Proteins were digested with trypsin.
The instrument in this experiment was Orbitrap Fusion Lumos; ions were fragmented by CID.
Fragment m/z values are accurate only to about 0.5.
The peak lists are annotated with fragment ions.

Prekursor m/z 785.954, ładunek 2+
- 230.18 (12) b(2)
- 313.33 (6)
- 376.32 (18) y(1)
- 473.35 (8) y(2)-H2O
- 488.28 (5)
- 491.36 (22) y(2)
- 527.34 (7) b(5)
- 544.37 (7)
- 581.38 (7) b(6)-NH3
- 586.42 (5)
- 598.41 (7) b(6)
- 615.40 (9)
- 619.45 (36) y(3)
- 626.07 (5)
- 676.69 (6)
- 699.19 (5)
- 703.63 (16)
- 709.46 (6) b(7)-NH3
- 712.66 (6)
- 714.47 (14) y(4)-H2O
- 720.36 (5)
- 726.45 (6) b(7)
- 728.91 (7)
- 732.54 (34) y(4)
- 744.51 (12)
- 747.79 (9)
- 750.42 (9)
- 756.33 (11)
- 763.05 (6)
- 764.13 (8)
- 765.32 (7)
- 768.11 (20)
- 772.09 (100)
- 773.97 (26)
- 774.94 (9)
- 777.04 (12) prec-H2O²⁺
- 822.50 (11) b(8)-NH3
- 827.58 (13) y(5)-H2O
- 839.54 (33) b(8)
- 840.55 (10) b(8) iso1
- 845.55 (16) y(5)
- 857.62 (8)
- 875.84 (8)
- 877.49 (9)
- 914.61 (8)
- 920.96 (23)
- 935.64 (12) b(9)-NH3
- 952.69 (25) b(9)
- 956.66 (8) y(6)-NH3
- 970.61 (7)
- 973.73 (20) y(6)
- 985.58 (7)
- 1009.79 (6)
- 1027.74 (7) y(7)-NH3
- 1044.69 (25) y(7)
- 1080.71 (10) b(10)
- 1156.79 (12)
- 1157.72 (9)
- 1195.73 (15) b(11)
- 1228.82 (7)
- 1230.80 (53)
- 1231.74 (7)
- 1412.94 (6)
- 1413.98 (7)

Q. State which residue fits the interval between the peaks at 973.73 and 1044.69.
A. With a residue mass of 71.04, alanine (A) matches the gap of 70.96.

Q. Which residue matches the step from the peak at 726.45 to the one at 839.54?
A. A residue mass of 113.08, that of leucine or isoleucine (L/I), matches the observed gap of 113.09.

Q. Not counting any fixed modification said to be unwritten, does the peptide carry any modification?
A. Yes - a TMT 6/10/11-plex tag on K12.

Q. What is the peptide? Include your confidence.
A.
- DNALLAQLIQDK(+229.16): 0.99

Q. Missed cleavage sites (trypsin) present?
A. The peptide contains none.

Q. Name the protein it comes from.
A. Syntaxin-binding protein 1 (STXBP1, P61764), residues 197 to 208.

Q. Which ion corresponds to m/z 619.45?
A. The signal at m/z 619.45 corresponds to y(3), namely the last 3 residues (QDK), charge 1+.